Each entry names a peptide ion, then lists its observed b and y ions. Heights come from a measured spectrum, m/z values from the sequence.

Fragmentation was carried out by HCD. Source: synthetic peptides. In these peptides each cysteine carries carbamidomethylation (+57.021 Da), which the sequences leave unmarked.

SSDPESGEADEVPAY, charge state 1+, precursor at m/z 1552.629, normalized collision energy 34
182.0812|6 (y1); 253.1183|18 (y2); 290.0983|24 (b3); 350.1711|100 (y3);
387.1510|17 (b4); 449.2395|19 (y4); 516.1936|47 (b5); 603.2256|43 (b6);
660.2471|37 (b7); 789.2897|81 (b8); 860.3268|54 (b9); 975.3538|29 (b10);
1104.3964|63 (b11); 1203.4647|28 (b12)

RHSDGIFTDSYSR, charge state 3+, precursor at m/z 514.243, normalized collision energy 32
175.1190|19 (y1); 248.6168|4 (b4(2+)); 262.1510|6 (y2); 277.1275|19 (b5(2+));
294.1673|3 (b2); 333.6695|8 (b6(2+)); 364.6641|2 (y6(2+)); 381.1993|3 (b3);
407.2037|4 (b7(2+)); 425.2143|13 (y3); 438.1983|4 (y7(2+)); 457.7276|4 (b8(2+));
496.2263|16 (b4); 512.2463|60 (y4); 553.2477|71 (b5); 627.2733|70 (y5);
666.3318|100 (b6); 728.3210|77 (y6); 813.4002|21 (b7); 875.3893|45 (y7)

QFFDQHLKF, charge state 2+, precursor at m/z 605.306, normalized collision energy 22
166.0863|58 (y1); 276.1343|66 (b2); 294.1812|69 (y2); 407.2653|25 (y3);
467.7427|22 (y7(2+)); 522.7667|75 (b8(2+)); 672.3828|33 (y5); 803.3471|34 (b6);
916.4312|34 (b7); 934.4781|100 (y7)

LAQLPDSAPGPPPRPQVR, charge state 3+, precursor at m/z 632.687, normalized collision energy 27
175.1190|1 (y1); 185.1284|3 (b2); 313.1870|24 (b3); 426.2711|6 (b4);
550.8198|5 (y10(2+)); 586.3384|1 (y11(2+)); 629.8544|7 (y12(2+)); 687.3679|3 (y13(2+));
735.8942|100 (y14(2+)); 792.4363|14 (y15(2+)); 856.4656|3 (y16(2+)); 891.9841|1 (y17(2+))

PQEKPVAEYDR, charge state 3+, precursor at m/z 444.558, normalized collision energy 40
175.1190|83 (y1); 226.1186|43 (b2); 242.1317|1 (b4(2+)); 290.1459|13 (y2);
290.6581|14 (b5(2+)); 340.1923|1 (b6(2+)); 355.1612|27 (b3); 375.7109|1 (b7(2+));
425.2087|8 (y7(2+)); 453.2092|54 (y3); 483.2562|16 (b4); 489.2562|3 (y8(2+));
580.3090|2 (b5); 582.2518|38 (y4); 653.2889|100 (y5); 679.3774|1 (b6);
752.3574|25 (y6); 849.4101|64 (y7); 977.5051|5 (y8); 1106.5476|1 (y9)

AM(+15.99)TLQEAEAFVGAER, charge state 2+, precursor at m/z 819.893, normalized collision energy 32
175.1190|51 (y1); 219.0798|63 (b2); 304.1616|10 (y2); 320.1275|70 (b3);
375.1987|6 (y3); 375.2007|6 (y7(2+)); 432.2201|55 (y4); 433.2115|15 (b4);
531.2885|26 (y5); 561.2701|9 (b5); 690.3127|6 (b6); 749.3940|56 (y7);
761.3498|3 (b7); 878.4366|53 (y8); 890.3924|4 (b8); 949.4738|89 (y9);
961.4295|3 (b9); 1078.5164|94 (y10); 1206.5750|100 (y11); 1207.5664|36 (b11);
1319.6591|28 (y12); 1420.7067|39 (y13)

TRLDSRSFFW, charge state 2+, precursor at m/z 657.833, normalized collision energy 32
205.0972|50 (y1); 258.1561|9 (b2); 352.1656|34 (y2); 365.2037|14 (b6(2+));
482.2540|16 (b8(2+)); 486.2671|99 (b4); 555.7881|36 (b9(2+)); 829.3992|100 (y6);
944.4261|16 (y7); 1057.5101|43 (y8)

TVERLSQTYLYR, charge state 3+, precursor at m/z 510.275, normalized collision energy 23
175.1190|3 (y1); 201.1234|25 (b2); 226.1368|1 (y3(2+)); 243.6372|1 (b4(2+));
300.1792|1 (b5(2+)); 307.6685|5 (y4(2+)); 330.1660|1 (b3); 338.1823|8 (y2);
343.6952|2 (b6(2+)); 358.1923|4 (y5(2+)); 407.7245|5 (b7(2+)); 422.2216|1 (y6(2+));
451.2664|19 (y3); 458.2484|8 (b8(2+)); 486.2671|3 (b4); 522.2797|2 (y8(2+));
539.7800|1 (b9(2+)); 596.3220|3 (b10(2+)); 599.3511|2 (b5); 600.3302|7 (y9(2+));
614.3297|20 (y4); 664.8515|100 (y10(2+)); 686.3832|3 (b6); 714.3857|8 (y11(2+));
715.3774|19 (y5); 814.4418|5 (b7); 843.4359|2 (y6); 915.4894|4 (b8)

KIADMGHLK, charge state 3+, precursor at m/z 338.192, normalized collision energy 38
147.1128|100 (y1); 199.1315|16 (y3(2+)); 242.1863|20 (b2); 260.1969|74 (y2);
293.1625|8 (y5(2+)); 313.2234|8 (b3); 397.2558|39 (y3); 428.2504|25 (b4);
454.2773|76 (y4); 585.3177|40 (y5); 700.3447|25 (y6); 753.3712|3 (b7);
771.3818|19 (y7)

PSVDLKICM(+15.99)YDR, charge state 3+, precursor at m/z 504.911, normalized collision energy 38
175.1190|100 (y1); 185.0921|65 (b2); 284.1605|8 (b3); 290.1459|11 (y2);
399.1874|47 (b4); 453.2092|32 (y3); 501.2308|46 (y7(2+)); 512.2715|8 (b5);
557.7728|24 (y8(2+)); 600.2446|11 (y4); 615.2863|12 (y9(2+)); 664.8205|5 (y10(2+));
708.3365|16 (y11(2+)); 760.2753|75 (y5); 873.3593|83 (y6); 1001.4543|29 (y7);
1114.5383|6 (y8); 1229.5653|7 (y9)

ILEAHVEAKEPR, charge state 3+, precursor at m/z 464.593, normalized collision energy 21
227.1754|16 (b2); 272.1717|10 (y2); 300.6768|4 (y5(2+)); 365.1981|1 (y6(2+));
401.2143|1 (y3); 483.2618|5 (y8(2+)); 518.7803|12 (y9(2+)); 560.8035|6 (b10(2+));
583.3016|100 (y10(2+)); 639.8437|49 (y11(2+)); 729.3890|2 (y6); 792.4250|2 (b7)

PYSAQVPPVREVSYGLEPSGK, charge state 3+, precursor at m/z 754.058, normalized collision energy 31
147.1128|9 (y1); 204.1343|9 (y2); 261.1234|32 (b2); 291.1663|4 (y3);
348.1554|18 (b3); 388.2191|69 (y4); 419.1925|7 (b4); 517.2617|5 (y5);
547.2511|21 (b5); 630.3457|2 (y6); 646.3195|18 (b6); 661.3409|3 (y12(2+));
662.3564|4 (b12(2+)); 687.3672|6 (y7); 705.8724|2 (b13(2+)); 759.4016|5 (y14(2+));
807.9279|100 (y15(2+)); 850.4305|5 (y8); 857.4622|23 (y16(2+)); 921.4915|11 (y17(2+));
937.4625|7 (y9); 957.0100|15 (y18(2+)); 1000.5260|50 (y19(2+)); 1082.0576|13 (y20(2+));
1614.8486|7 (y15)

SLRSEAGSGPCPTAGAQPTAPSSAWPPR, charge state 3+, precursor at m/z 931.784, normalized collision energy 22
175.1190|1 (y1); 272.1717|1 (y2); 357.2245|2 (b3); 369.2245|26 (y3);
449.2325|5 (y8(2+)); 484.7511|2 (y9(2+)); 551.7509|3 (b11(2+)); 555.3038|4 (y4);
573.2991|3 (b5); 583.8013|46 (y11(2+)); 600.2773|1 (b12(2+)); 626.3409|1 (y5);
644.3362|5 (b6); 647.8306|5 (y12(2+)); 650.8011|8 (b13(2+)); 683.3491|1 (y13(2+));
686.3197|12 (b14(2+)); 701.3577|3 (b7); 711.8599|1 (y14(2+)); 714.8304|13 (b15(2+));
747.3784|2 (y15(2+)); 750.3490|23 (b16(2+)); 788.3897|8 (b8); 814.3783|49 (b17(2+));
845.4112|7 (b9); 846.4286|15 (y17(2+)); 862.9047|2 (b18(2+)); 897.4577|41 (y8);
913.4285|3 (b19(2+)); 926.4440|11 (y18(2+)); 948.9471|12 (b20(2+)); 968.4948|8 (y9);
974.9703|2 (y19(2+)); 1003.4811|4 (y20(2+)); 1046.9971|2 (y21(2+)); 1069.5425|4 (y10);
1075.5078|3 (y22(2+)); 1084.5055|2 (b23(2+)); 1102.4946|26 (b11); 1111.0264|2 (y23(2+));
1120.0240|3 (b24(2+)); 1166.5953|100 (y11); 1199.5474|1 (b12); 1213.0637|6 (b25(2+));
1294.6538|12 (y12); 1300.5950|4 (b13); 1365.6909|3 (y13); 1371.6321|8 (b14);
1422.7124|10 (y14); 1428.6536|3 (b15); 1493.7495|2 (y15); 1499.6907|9 (b16);
1627.7493|19 (b17); 1691.8500|2 (y17); 1896.8868|1 (b20)

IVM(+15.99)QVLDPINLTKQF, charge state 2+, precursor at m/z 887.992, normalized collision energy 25
166.0863|6 (y1); 213.1598|17 (b2); 294.1448|35 (y2); 360.1952|58 (b3);
422.2398|51 (y3); 488.2537|54 (b4); 523.2875|45 (y4); 587.3221|100 (b5);
636.3715|22 (y5); 700.4062|33 (b6); 750.4145|47 (y6); 781.9160|52 (y13(2+));
805.4528|21 (b14(2+)); 815.4332|49 (b7); 831.4502|5 (y14(2+)); 960.5513|99 (y8);
1025.5699|21 (b9); 1075.5782|56 (y9); 1139.6129|7 (b10); 1188.6624|88 (y10);
1252.6970|24 (b11); 1287.7307|19 (y11); 1353.7446|13 (b12); 1415.7893|23 (y12)